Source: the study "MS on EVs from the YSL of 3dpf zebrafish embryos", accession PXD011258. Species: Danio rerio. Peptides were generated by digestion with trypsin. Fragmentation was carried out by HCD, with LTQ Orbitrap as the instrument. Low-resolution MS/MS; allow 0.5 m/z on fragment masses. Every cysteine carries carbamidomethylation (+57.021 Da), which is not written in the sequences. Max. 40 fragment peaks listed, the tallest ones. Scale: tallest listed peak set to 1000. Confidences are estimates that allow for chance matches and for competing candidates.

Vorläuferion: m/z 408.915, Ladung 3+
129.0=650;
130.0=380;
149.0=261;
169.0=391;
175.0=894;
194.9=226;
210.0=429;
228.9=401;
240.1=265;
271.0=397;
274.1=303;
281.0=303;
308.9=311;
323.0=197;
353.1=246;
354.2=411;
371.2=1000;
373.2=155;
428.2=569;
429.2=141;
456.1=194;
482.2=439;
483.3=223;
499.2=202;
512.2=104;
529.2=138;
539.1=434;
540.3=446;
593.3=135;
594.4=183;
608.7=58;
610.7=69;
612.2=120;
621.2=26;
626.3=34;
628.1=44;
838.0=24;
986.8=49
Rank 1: LKELLEQPVR
Certainty: 99%
Explained intensity: 34% | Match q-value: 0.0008 | Source protein: Phosphate-regulating neutral endopeptidase PHEX isoform X1 (phex, A0AC58IPQ3) | Protein positions: 113-122 | Observed mass: 1223.723 Da | Stretches of unproven order: L1-L5, Q7-P8
Assigned peaks:
175.0: y1
274.1: y2
353.1: b3-H2O or y3-H2O
354.2: b3-NH3 or y3-NH3
371.2: y3 or b3
428.2: y7²⁺ or b7²⁺
499.2: y4
628.1: y5